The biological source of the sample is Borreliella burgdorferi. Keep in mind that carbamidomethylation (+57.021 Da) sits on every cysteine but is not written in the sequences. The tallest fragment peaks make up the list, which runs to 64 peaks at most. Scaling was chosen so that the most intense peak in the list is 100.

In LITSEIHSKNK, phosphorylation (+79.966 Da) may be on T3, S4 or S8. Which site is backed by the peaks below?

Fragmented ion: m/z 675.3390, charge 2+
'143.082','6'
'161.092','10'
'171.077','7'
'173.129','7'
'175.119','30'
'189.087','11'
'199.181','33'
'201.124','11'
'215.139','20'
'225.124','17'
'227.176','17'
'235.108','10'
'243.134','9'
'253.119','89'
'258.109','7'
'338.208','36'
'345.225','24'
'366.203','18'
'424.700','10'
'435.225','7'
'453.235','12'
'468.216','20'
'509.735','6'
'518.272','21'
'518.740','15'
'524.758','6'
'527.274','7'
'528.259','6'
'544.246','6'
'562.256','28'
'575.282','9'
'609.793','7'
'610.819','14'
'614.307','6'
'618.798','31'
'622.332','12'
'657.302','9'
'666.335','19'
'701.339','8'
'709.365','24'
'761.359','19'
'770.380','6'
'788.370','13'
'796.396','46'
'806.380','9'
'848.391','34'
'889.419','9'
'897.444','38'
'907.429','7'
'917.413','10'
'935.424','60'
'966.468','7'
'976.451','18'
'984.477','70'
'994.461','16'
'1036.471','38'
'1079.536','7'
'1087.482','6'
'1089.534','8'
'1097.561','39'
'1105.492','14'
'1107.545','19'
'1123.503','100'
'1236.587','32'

When tested against y7(2+) at 468.216, y6 at 806.380 and y7 at 935.424, the placement at S8 holds and the placement at S4 does not. Evidence: y7(2+) at 468.216, y6 at 806.380 and y7 at 935.424. Fits S8. Does not fit T3. With the modification at S8, the peptide reads LITSEIHS[Phospho]KNK.

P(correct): 95%
Peak identities:
ion	m/z
a2	199.181
b2	227.176
y7(2+)	468.216
y9(2+)	562.256
y10-H2O(2+)	609.793
y10(2+)	618.798
precursor-H2O(2+)	666.335
y6-H2O	788.370
y6	806.380
y7-H2O	917.413
y7	935.424
b9	1089.534
y9-H2O	1105.492
y9	1123.503
y10	1236.587